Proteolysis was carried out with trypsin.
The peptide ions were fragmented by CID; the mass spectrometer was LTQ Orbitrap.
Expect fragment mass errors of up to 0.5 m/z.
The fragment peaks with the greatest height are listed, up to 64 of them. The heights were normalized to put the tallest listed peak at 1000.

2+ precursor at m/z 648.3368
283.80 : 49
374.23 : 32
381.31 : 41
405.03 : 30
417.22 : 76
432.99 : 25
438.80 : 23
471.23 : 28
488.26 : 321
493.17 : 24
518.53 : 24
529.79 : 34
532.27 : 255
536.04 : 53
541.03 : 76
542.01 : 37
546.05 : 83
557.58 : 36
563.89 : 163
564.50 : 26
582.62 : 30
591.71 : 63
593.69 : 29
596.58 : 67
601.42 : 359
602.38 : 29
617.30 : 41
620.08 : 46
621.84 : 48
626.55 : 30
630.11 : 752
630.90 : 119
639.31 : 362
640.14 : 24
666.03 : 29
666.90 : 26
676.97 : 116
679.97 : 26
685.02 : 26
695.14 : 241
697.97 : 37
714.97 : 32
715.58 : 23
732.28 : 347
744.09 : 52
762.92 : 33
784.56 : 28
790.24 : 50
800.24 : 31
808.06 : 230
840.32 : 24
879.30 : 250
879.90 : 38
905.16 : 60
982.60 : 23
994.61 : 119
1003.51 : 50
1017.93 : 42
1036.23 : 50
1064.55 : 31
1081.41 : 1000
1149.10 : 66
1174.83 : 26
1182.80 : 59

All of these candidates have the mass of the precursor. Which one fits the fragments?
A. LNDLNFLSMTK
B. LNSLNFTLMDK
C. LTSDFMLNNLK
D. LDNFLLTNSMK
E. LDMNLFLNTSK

C, which is LTSDFMLNNLK.

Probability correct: 99%
Peak assignments:
ion	m/z
y3	374.23
y4	488.26
y5	601.42
y6	732.28
y7	879.30
y8	994.61
y9	1081.41
b4	417.22
b5	563.89
b6	695.14
b7	808.06
b9	1036.23
y4-NH3	471.23
y9-H2O^2+	532.27
b5-H2O	546.05
b6-H2O	676.97
b7-H2O	790.24
p-H2O^2+	639.31
y5 isotope	602.38